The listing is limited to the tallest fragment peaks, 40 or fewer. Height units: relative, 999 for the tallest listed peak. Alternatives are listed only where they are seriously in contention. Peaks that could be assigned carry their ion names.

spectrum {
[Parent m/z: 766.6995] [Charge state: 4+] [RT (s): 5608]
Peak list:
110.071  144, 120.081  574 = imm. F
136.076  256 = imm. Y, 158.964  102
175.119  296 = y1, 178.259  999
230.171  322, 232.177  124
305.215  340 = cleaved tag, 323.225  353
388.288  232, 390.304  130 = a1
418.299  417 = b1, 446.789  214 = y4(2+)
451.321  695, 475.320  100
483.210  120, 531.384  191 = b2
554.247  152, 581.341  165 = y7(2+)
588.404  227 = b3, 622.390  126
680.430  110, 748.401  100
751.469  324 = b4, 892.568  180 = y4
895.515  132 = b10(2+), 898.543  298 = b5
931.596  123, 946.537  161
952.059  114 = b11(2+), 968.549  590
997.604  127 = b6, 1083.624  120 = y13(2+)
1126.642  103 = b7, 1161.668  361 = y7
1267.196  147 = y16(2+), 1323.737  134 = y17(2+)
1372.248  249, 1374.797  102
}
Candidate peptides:
1. [TMTpro]-IIGYFVEAC[Carbamidomethyl]K[TMTpro]LPGDK[TMTpro]WVR | firm, 99%
Mods: a TMTpro tag on the N-terminus, carbamidomethylation on C9, a TMTpro tag on K10 and a TMTpro tag on K15 | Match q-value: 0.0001 | From protein: Titin (Ttn, A2ASS6) | Order taken from the database: A8-K10, P12-D14, K15-V17

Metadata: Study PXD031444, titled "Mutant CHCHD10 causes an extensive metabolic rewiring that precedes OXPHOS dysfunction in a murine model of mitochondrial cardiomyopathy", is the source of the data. Organism of origin: Mus musculus. Experimental condition: material: heart. Digested with trypsin. The instrument was Orbitrap Fusion Lumos, and the fragmentation method was HCD.